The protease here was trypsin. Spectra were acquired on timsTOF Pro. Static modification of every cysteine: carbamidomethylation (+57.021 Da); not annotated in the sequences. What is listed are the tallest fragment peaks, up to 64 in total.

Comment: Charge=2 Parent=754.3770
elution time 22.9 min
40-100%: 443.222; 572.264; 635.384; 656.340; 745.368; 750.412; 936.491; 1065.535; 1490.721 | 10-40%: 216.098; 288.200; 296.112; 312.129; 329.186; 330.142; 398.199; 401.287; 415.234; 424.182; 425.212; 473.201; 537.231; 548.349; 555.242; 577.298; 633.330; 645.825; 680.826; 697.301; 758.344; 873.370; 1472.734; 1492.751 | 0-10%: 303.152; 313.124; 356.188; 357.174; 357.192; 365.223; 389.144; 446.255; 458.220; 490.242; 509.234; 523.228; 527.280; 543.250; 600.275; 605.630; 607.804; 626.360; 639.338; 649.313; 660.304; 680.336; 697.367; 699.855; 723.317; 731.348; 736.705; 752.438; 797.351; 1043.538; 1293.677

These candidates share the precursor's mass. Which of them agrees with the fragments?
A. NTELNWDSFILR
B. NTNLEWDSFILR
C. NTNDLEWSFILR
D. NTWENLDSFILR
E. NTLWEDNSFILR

B (NTNLEWDSFILR).

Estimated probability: 0.99
Explained peaks:
y2+: 288.20
y3+: 401.29
y4+: 548.35
y5+: 635.38
y6+: 750.41
y7+: 936.49
y8+: 1065.54
y11++: 697.37
b2+: 216.10
b3+: 330.14
b4+: 443.22
b5+: 572.26
b6+: 758.34
b7+: 873.37
b3-H2O+: 312.13
b4-H2O+: 425.21
b5-NH3+: 555.24
parent-H2O++: 745.37
int(NLE): 357.17
int(WDS): 389.14
int(TNLE): 458.22
int(NLEW): 543.25